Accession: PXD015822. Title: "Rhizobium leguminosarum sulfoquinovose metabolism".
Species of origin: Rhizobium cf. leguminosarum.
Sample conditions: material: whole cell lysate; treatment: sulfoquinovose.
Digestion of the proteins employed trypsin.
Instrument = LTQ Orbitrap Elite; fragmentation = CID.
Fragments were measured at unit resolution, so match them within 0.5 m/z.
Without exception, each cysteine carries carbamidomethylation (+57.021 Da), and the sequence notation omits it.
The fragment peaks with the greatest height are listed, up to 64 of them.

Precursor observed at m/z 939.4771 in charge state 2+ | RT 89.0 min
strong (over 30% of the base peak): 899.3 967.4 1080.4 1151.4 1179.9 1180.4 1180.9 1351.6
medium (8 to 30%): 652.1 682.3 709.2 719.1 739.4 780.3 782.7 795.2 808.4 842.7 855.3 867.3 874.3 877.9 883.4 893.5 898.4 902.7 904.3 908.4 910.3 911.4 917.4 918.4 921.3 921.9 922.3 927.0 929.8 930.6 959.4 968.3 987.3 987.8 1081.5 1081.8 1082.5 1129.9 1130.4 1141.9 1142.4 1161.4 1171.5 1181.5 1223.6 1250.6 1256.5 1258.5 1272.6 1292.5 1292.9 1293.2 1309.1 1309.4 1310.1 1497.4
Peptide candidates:
* LAGGDLTVAIGDIGEDYAK | 0.99
PTMs: none
Chemical formula: C82H132N20O30
Theoretical neutral mass: 1876.9418 Da
Error: -1.2 ppm
Backbone bonds with an ion: 8 of 18
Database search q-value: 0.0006
Observed mass: 1876.940 Da
Residues the ladder does not order: L1-L6, G14-K19
Peak assignments: y(6) 682.3 | b(8)-H2O 709.2 | b(9)-H2O 780.3 | y(7) 795.2 | y(8) 910.3 | b(10) 911.4 | y(9) 967.4 | y(10) 1080.4 | y(10) 13C 1081.5 | y(11) 1151.4 | y(12) 1250.6 | y(13) 1351.6